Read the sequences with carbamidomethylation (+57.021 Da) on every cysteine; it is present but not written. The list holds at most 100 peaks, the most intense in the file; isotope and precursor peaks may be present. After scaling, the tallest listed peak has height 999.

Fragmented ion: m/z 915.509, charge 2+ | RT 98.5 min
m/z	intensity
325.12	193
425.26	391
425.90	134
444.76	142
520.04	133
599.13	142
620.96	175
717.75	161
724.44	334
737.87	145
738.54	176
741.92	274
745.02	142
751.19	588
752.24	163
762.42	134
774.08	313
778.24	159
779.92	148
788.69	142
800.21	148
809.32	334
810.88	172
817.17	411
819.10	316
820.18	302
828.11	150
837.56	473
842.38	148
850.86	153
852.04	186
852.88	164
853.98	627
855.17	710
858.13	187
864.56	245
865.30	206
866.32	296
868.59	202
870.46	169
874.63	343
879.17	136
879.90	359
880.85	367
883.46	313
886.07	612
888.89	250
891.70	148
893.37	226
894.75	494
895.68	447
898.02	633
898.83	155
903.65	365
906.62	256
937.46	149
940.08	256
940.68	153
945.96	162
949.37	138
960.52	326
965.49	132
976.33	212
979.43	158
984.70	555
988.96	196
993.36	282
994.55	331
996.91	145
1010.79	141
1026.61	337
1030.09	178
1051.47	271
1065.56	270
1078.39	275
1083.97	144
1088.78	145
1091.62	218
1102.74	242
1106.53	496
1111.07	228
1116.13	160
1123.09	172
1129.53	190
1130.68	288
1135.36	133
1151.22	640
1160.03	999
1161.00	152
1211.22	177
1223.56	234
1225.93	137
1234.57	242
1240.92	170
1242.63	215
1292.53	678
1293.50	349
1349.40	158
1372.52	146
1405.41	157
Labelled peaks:
mz,ion
751.19,y7
993.36,y10
1106.53,y11
1292.53,y12
425.26,b4
724.44,b6
837.56,b7
965.49,b8
865.30,y9 or y16^2+
906.62,precursor-18^2+
752.24,y7 iso1
1293.50,y12 iso1
Suggested sequence: TPLIIWLQGGPGYSSLK (very likely, 90%)
Mods: none
Elemental formula: C87H136N20O23
Neutral mass: 1829.003 Da
Order taken from the database: T1-I4, P11-K17

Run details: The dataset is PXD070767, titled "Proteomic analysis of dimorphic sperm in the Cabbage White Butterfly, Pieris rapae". Sample origin: Pieris rapae rapae. The study characterizes the sperm proteome of the Cabbage White butterfly, comparing fertilizing eupyrene sperm with anucleate apyrene sperm. Sperm morphs were separated by panning from wild-caught adult males, pooled three males per biological replicate (six per morph), and analyzed label-free with technical replicates. Conditions of this sample: health: wild-caught adult male. The peptides result from digestion with trypsin. Fragment spectra were generated by CID and measured on Orbitrap Fusion Lumos. Fragment masses are of low resolution, good to about 0.5 m/z.